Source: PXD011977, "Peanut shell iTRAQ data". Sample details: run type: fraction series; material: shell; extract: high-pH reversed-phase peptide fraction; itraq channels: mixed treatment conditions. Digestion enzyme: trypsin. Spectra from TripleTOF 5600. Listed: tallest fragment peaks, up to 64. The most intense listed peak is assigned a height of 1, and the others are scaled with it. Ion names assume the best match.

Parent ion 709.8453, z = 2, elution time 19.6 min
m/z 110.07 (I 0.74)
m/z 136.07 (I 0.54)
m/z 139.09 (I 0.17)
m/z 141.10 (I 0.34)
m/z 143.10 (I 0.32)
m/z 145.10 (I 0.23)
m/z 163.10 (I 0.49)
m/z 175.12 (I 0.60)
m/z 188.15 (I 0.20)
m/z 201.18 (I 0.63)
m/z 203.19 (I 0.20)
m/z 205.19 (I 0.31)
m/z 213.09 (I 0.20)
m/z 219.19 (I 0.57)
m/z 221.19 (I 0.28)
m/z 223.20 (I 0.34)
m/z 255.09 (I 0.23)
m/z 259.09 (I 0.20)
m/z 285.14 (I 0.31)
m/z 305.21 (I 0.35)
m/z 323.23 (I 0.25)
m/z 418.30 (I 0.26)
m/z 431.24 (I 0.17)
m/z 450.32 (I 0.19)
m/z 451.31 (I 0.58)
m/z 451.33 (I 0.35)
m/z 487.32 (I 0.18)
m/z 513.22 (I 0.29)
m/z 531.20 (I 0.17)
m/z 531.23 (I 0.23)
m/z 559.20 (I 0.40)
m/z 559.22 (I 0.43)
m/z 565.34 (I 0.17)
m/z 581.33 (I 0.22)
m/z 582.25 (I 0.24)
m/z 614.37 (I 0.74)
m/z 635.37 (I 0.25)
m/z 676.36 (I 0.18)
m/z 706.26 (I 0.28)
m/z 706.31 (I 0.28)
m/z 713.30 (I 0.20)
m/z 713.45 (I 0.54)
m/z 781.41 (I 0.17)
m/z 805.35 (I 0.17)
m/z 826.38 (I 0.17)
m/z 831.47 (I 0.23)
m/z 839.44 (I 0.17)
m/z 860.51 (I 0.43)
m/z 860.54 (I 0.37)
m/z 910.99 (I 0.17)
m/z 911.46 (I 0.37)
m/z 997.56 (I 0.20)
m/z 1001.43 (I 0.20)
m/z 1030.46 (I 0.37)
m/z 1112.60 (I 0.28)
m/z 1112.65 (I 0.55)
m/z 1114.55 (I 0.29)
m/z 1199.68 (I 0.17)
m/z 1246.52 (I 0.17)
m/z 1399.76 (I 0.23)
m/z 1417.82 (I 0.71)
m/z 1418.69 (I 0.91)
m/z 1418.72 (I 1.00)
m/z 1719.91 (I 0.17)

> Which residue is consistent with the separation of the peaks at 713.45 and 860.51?
They sit 147.06 apart, and that matches phenylalanine (F) (residue mass 147.07).

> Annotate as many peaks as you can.
451.31: y1 +K[+304.2054], 614.37: y2 +Y, 713.45: y3 +V, 860.51: y4 +F, 997.56: y5 +H, 259.09: b2 +[+42.0106]-TD, 559.20: b4 +YH, 706.26: b5 +F, 805.35: b6 +V, 1418.69: p, 110.07: immonium H, 136.07: immonium Y, 305.21: tag ion

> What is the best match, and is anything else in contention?
#1 [+42.0106]-TDYHFVYK[+304.2054] (confident, 99%)

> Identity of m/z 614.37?
Peak m/z 614.37 -> y2: the last 2 residues (YK), charge 1+.

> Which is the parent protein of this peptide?
Phosducin domain-containing protein (DS421_19g652120, A0A6B9VAV7), residues 2 to 9; number of other genes with the same peptide: 3.

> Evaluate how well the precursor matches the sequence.
The calculated m/z equals 709.8665; accordingly, the error equals -29.9 ppm.